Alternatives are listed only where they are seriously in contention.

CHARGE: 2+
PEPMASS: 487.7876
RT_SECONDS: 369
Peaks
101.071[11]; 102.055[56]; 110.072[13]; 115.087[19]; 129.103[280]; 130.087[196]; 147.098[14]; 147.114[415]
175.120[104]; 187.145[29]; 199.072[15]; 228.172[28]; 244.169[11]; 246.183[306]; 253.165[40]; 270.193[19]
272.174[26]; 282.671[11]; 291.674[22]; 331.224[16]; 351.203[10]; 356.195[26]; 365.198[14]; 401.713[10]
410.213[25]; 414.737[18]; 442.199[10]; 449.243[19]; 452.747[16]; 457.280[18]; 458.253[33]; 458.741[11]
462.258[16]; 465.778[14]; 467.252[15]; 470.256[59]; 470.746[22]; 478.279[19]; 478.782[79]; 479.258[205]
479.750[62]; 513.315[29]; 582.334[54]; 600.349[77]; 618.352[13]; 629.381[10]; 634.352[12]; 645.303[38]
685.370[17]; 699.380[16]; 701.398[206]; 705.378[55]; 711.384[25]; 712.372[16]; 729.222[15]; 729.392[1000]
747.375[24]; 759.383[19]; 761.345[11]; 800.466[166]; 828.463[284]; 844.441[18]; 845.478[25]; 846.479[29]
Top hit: LRAATSEVK (99%)
Modified residues: none | Share of listed intensity explained: 76% | Backbone bonds with an ion: 5 of 8 | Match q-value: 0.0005 | Source protein: TolC family protein (C3Y92_01715, A0A4P6HH02) | Position in protein: 468-476 | Precursor neutral mass: 973.561 Da | Residues the ladder does not order: L1-R2, A3-T5
Identified fragments: {"102.055": "E immonium", "129.103": "y1-H2O", "130.087": "y1-NH3", "147.114": "y1", "228.172": "y2-H2O", "246.183": "y2", "253.165": "b2-NH3", "270.193": "b2", "291.674": "b6-H2O++", "356.195": "b7-H2O++", "365.198": "b7++", "414.737": "b8++", "462.258": "y4", "478.782": "precursor-H2O++", "513.315": "b5", "582.334": "b6-H2O", "600.349": "b6", "701.398": "a7", "705.378": "y7", "711.384": "b7-H2O", "712.372": "b7-NH3", "729.392": "b7", "800.466": "a8", "828.463": "b8"}

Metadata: Conditions of this sample: material: cells; genotype: wild type; treatment: electron donor: ethanol; dose: 20 mM; medium: sulfate basal medium with cobalt and vitamin B12; time: mid-exponential phase. Cleavage enzyme: trypsin. The instrument in this experiment was Orbitrap Exploris 480; ions were fragmented by HCD.